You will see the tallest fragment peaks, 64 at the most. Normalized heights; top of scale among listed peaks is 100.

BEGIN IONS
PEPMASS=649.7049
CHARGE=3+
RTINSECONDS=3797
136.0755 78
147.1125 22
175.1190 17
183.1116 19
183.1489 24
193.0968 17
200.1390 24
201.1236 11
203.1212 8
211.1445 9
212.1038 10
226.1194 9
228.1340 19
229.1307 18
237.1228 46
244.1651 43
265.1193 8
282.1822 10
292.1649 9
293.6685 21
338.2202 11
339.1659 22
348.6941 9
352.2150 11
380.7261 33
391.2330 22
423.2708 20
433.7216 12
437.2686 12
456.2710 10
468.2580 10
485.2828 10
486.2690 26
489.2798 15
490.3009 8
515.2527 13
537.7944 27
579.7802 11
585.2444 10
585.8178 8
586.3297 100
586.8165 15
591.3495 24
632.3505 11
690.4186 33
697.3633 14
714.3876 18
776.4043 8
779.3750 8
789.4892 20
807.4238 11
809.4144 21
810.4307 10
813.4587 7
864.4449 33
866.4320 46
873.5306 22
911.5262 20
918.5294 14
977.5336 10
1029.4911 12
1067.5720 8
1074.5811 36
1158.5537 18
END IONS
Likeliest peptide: KILNPHGIPLGPLDFSTK (90%)
Molecular formula: C91H147N23O24 | Calculated monoisotopic mass: 1946.0989 Da | Bonds covered: 7 of 17 | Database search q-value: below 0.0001 | Species: Homo sapiens | Observed mass: 1946.093 Da | Order not shown by the fragments: K1-H6, P12-T17
Peak identities: 1074.5811 = y(10), 864.4449 = y(8), 380.7261 = b(7)++, 537.7944 = y(10)++, 147.1125 = y(1), 873.5306 = b(8), 437.2686 = b(8)++, 352.2150 = b(6)++, 807.4238 = y(7), 977.5336 = y(9), 585.8178 = y(11)-NH3++

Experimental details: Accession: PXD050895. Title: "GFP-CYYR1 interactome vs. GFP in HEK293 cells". Sample species: Homo sapiens. The sample: strain: HEK293; material: cell lysate; extract: GFP-Trap affinity pull-down. Proteolysis was carried out with trypsin. The mass spectrometer used was Q Exactive HF-X, with HCD as the fragmentation method.